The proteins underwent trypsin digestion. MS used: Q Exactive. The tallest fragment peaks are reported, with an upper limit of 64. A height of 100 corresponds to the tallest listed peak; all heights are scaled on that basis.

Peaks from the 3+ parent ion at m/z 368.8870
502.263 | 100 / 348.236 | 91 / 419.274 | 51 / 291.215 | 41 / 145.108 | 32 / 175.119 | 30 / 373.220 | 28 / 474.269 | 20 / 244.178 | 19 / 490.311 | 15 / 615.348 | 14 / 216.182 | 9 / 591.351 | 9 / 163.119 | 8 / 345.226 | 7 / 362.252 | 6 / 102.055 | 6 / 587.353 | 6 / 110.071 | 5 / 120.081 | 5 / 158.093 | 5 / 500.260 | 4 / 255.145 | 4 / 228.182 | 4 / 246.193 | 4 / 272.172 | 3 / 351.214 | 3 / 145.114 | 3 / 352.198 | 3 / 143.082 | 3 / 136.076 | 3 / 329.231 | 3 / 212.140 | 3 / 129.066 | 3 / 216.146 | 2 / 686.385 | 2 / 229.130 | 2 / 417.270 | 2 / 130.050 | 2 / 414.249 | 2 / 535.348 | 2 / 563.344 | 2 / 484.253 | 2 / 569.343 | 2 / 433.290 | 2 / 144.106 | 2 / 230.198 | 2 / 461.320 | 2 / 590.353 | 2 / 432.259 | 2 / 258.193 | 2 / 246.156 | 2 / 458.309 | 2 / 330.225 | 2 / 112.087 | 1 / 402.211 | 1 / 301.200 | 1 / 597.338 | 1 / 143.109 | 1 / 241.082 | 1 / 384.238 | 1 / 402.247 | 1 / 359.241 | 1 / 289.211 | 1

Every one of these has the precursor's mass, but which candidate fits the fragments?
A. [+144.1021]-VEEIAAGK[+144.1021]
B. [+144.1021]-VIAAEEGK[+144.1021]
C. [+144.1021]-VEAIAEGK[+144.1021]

Answer: A

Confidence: very high
Assignments: 102.06: imm(E) | 129.07: int(AG) | 143.08: int(AA) | 145.11: tag ion | 216.18: a1 | 244.18: b1 | 291.22: y1 | 330.23: y2-H2O | 345.23: a2 | 348.24: y2 | 373.22: b2 | 402.25: y3-NH3 | 419.27: y3 | 474.27: a3 | 484.25: b3-H2O | 490.31: y4 | 502.26: b3 | 587.35: a4 | 597.34: b4-H2O | 615.35: b4 | 686.39: b5